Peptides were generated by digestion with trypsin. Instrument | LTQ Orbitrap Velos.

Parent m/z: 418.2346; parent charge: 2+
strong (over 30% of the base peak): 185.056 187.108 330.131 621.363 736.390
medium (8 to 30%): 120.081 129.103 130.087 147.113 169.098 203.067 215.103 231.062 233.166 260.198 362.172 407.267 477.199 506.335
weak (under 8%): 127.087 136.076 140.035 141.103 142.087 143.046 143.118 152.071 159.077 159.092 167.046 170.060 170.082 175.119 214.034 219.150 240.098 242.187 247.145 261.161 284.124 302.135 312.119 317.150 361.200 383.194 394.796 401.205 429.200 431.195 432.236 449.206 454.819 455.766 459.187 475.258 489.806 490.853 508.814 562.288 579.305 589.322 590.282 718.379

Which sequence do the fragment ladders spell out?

The precursor has m/z 418.2346 and charge 2+, which gives a neutral mass of 834.455 Da.

y ions, from the C-terminus, starting at water plus a proton (19.018):
y1 147.113: +128.095 = K
y2 260.198: +113.085 = L/I
y3 407.267: +147.069 = F
y4 506.335: +99.068 = V
y5 621.363: +115.028 = D
y6 736.390: +115.027 = D
Delta mass, final y ion to intact peptide (MH+): 99.07 = V

Stepping through the b ions from the N-terminus, beginning from a proton (1.007):
b2 215.103: +214.096 = a gap (could be D + V, in either order)
b3 330.131: +115.028 = D
b4 429.200: +99.069 = V
Step from the last b ion to MH+ less water: 388.25 = an unresolved gap

The assignment is VDDVFIK, and calculation gives its mass as 834.449 Da. Caveat: nothing in these steps tells L from I.

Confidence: firm
Assignments:
120.08 imm F
129.10 y1-H2O
130.09 y1-NH3
147.11 y1
187.11 a2
203.07 int DD-CO
215.10 b2
219.15 int VF-CO
231.06 int DD
233.17 int FI-CO
242.19 y2-H2O
247.15 int VF
260.20 y2
261.16 int FI
302.14 a3
312.12 b3-H2O
330.13 b3
362.17 int DVF
401.21 a4
407.27 y3
429.20 b4
475.26 int DVFI
477.20 int DDVF
506.34 y4
621.36 y5
718.38 y6-H2O
736.39 y6